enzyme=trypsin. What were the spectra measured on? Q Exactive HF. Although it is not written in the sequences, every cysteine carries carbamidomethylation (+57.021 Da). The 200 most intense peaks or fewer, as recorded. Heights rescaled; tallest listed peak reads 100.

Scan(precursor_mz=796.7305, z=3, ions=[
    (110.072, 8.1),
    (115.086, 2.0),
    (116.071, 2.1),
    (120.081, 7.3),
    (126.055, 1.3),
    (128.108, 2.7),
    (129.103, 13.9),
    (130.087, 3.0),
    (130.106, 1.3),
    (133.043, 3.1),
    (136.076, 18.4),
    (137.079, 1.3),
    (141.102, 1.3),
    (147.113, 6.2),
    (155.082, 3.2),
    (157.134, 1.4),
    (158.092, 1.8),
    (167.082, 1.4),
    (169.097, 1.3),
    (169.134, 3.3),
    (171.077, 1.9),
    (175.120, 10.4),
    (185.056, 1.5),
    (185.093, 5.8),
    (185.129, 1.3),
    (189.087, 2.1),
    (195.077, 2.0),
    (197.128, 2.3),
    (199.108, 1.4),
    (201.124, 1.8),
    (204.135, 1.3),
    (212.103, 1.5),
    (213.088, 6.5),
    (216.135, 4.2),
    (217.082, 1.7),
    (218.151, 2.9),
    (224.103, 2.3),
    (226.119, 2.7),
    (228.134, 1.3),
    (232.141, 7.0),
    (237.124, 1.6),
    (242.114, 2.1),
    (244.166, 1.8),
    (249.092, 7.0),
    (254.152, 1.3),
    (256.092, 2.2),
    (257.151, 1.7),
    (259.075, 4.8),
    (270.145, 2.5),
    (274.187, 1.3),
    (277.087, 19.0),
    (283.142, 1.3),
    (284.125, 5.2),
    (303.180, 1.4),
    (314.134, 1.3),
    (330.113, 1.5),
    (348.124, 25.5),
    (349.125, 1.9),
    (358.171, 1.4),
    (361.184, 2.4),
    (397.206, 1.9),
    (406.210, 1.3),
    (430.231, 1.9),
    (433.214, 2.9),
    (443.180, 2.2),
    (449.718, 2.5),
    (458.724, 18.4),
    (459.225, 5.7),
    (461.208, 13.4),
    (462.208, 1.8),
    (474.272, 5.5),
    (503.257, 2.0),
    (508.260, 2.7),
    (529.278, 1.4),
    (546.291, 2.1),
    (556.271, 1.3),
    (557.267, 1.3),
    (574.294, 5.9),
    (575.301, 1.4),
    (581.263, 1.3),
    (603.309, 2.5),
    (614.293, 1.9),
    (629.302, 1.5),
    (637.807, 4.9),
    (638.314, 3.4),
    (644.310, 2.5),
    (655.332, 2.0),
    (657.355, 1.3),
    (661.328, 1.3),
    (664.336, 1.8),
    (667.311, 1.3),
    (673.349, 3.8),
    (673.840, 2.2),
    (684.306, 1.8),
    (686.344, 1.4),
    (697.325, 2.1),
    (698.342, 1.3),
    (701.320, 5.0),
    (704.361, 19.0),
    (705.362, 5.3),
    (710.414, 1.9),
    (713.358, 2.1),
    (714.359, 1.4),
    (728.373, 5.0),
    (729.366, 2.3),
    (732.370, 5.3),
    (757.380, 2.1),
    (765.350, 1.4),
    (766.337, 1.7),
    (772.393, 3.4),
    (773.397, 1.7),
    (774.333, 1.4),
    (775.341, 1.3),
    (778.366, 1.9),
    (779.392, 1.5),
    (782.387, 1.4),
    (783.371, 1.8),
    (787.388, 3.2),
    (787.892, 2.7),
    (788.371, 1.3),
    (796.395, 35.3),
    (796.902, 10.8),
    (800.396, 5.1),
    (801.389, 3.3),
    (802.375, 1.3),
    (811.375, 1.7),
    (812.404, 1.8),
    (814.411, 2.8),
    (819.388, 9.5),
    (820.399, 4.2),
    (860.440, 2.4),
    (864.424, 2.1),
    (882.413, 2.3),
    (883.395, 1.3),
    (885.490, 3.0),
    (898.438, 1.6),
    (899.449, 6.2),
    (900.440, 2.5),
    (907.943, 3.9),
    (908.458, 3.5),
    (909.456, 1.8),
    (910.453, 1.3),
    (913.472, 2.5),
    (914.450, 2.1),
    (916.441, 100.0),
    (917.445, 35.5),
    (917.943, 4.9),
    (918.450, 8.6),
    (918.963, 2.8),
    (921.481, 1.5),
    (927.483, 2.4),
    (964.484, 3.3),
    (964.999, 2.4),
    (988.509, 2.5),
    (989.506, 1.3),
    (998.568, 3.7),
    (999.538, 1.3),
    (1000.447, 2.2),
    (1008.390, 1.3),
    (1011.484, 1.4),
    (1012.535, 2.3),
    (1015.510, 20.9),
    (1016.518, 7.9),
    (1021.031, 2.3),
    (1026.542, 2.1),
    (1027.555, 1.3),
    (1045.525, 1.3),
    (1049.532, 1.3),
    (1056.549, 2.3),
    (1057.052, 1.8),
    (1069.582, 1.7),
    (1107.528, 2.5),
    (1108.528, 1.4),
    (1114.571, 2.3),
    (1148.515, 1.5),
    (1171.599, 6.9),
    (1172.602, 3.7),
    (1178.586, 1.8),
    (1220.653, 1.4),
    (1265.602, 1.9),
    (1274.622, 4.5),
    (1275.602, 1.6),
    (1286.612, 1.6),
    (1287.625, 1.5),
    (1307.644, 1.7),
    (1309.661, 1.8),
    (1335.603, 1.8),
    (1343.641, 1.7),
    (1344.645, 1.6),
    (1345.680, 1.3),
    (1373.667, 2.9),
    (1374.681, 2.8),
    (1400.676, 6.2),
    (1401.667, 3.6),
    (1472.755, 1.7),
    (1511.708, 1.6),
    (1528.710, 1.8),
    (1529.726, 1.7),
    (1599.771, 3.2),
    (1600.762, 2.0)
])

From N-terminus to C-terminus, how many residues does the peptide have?
23 residues long.

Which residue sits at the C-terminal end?
R (arginine).

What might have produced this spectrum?
1) M[Oxidation]EALISKAQGGDGVVPDTELEGR: 99%

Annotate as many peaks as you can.
- 157.13: int AL-CO
- 158.09: y1-NH3
- 169.13: int VP-CO
- 175.12: y1
- 185.13: int AL
- 189.09: int DT-CO
- 197.13: int VP
- 201.12: int IS
- 213.09: b2-CH4SO
- 216.14: int SK
- 217.08: int DT
- 232.14: y2
- 249.09: a2
- 259.08: b2-H2O
- 277.09: b2
- 284.13: b3-CH4SO
- 314.13: int PDT
- 330.11: b3-H2O
- 348.12: b3
- 349.13: b3 13C
- 361.18: y3
- 433.21: a4
- 443.18: int PDTE
- 449.72: y8-H2O^2
- 458.72: y8^2
- 459.23: y8^2 13C
- 461.21: b4
- 462.21: b4 13C
- 474.27: y4
- 508.26: y9^2
- 556.27: b5-H2O
- 574.29: b5
- 575.30: b5 13C
- 603.31: y5
- 629.30: b13-NH3^2
- 637.81: b13^2
- 638.31: b13^2 13C
- 661.33: b6
- 686.34: y6-H2O
- 704.36: y6
- 705.36: y6 13C
- 728.37: b15-NH3^2
- 772.39: b7-NH3
- 773.40: b7-NH3 13C
- 800.40: y16^2
- 801.39: y7-H2O
- 802.38: y7-NH3
- 819.39: y7
- 864.42: y17^2
- 898.44: y8-H2O
- 899.45: y18-NH3^2
- 907.94: y18^2
- 916.44: y8
- 917.45: y8 13C
- 918.45: y8 13C2
- 964.48: y19^2
- 988.51: b9
- 989.51: b9 13C
- 1012.54: y20-NH3^2
- 1015.51: y9
- 1016.52: y9 13C
- 1021.03: y20^2
- 1045.53: b10
- 1056.55: y21^2
- 1057.05: y21^2 13C
- 1107.53: b22^2
- 1114.57: y10
- 1171.60: y11
- 1172.60: y11 13C
- 1274.62: b13
- 1286.61: y12
- 1287.63: y12 13C
- 1343.64: y13
- 1344.65: y13 13C
- 1345.68: a14
- 1373.67: b14
- 1374.68: b14 13C
- 1400.68: y14
- 1401.67: y14 13C
- 1472.76: b15
- 1511.71: y15-NH3
- 1528.71: y15
- 1529.73: y15 13C
- 1599.77: y16
- 1600.76: y16 13C

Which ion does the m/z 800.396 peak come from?
mz=800.396; ion=y16^2; description=the last 16 residues (AQGGDGVVPDTELEGR), charge 2+

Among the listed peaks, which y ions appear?
y1, y2, y3, y4, y5, y6, y7, y8, y9, y10, y11, y12, y13, y14, y15, y16, y17, y18, y19, y20 and y21.

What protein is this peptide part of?
Laminin subunit gamma-2 (LAMC2, Q13753), residues 630 to 652.